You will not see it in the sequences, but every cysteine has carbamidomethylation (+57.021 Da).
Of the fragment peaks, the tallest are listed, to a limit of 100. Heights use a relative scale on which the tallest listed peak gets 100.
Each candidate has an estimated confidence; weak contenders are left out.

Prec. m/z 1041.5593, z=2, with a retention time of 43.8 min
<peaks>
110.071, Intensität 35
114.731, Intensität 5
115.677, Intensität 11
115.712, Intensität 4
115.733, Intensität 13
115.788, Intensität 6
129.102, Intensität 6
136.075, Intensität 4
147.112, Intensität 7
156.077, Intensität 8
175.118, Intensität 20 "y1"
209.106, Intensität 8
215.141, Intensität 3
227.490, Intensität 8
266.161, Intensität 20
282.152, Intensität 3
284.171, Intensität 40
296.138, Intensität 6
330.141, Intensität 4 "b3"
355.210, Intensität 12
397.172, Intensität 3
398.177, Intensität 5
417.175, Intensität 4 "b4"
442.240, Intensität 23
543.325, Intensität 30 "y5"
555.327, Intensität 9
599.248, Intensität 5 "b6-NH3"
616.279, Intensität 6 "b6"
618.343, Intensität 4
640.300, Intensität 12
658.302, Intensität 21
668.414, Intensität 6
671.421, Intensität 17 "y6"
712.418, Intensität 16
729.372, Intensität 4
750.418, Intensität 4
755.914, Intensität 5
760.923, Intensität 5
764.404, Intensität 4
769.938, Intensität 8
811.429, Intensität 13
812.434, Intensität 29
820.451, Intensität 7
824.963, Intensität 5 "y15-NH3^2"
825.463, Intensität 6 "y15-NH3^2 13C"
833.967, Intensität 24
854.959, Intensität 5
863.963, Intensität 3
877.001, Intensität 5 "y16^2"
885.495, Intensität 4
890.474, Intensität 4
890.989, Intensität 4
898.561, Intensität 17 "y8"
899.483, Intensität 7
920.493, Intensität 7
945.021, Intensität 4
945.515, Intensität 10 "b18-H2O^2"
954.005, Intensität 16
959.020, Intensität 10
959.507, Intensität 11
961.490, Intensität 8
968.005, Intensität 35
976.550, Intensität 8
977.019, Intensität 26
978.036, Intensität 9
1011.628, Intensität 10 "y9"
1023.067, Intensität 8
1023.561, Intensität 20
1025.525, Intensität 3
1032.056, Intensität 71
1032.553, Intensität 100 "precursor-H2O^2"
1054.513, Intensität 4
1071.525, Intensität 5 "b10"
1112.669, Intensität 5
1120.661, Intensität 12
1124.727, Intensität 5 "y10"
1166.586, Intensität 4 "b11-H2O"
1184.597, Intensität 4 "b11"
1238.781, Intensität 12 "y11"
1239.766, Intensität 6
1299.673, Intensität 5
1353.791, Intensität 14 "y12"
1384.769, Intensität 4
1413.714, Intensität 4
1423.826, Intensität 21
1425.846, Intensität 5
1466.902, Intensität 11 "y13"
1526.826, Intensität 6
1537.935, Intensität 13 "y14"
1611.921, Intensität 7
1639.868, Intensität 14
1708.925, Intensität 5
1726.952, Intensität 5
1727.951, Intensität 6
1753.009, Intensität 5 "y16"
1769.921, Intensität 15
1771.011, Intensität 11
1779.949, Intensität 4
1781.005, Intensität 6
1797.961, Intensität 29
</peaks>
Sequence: SNQSQALDNLIQVKPSALR
Estimated confidence: high, 90%
Modifications: none
Molecular formula: C88H152N28O30
Monoisotopic mass: 2081.1229 Da
Precursor error: -9.1 ppm
Share of listed intensity explained: 27%
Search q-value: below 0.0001
Source protein: Sciellin (SCEL, A0A3Q1LGF4)
Measured neutral mass: 2081.104 Da
Order not shown by the fragments: S1-Q3, Q12-V13, P15-L18
Probable second peptide in the scan: ELGDKDFRPLQNLLSAHK (2+), giving y1 at 147.11, y2 at 284.17, y3 at 355.21, y4 at 442.24, y5 at 555.33, y6 at 668.41, y10 at 1120.66, b11 at 1299.67, b12 at 1413.71, y12 at 1423.83, b16 at 1797.96

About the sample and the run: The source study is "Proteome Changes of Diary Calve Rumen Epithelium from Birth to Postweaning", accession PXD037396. The sample was prepared from Bos taurus. Conditions of this sample: strain: Holstein; material: rumen epithelium. The digesting enzyme was trypsin. Which instrument and fragmentation? Q Exactive HF and HCD.